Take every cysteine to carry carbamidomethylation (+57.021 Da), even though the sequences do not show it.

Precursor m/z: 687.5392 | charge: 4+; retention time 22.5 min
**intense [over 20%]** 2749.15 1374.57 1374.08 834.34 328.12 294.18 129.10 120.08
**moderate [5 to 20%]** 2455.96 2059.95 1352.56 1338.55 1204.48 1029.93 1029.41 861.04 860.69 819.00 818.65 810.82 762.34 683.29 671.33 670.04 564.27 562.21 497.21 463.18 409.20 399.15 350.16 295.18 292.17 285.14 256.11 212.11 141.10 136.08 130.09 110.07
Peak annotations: 294.18 is y2, 409.20 is y3, 564.27 is y9^2, 1029.41 is y17^2, 1338.55 is y22^2, 399.15 is b4, 562.21 is b5, 810.82 is b14^2, 818.65 is b21^3, 1029.93 is b18-H2O^2, 683.29 is precursor-NH3^4, 497.21 is int PDHF, 110.07 is immonium H, 120.08 is immonium F, 136.08 is immonium Y
Putative peptide: APDDYKPDHFGM(+15.99)DDNREGFDDFK (prob. 0.90)
Intensity explained: 34%; Cleavages seen: 7 of 22; Precursor neutral mass: 2746.128 Da; Stretches of unproven order: P2-D4, P7-D14, N15-D20, F22-K23

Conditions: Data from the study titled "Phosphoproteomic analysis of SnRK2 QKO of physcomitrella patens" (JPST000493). The study looks for phosphoproteins that act downstream of SnRK2 protein kinases in abscisic acid (ABA) signalling in the moss Physcomitrella patens. Phosphoproteomes of a SnRK2 quadruple knockout mutant were measured by label-free LC-MS/MS, presumably alongside wild type. The sample: organism: Physcomitrella patens. Proteins were subjected to digestion with trypsin. Data were collected on TripleTOF 5600.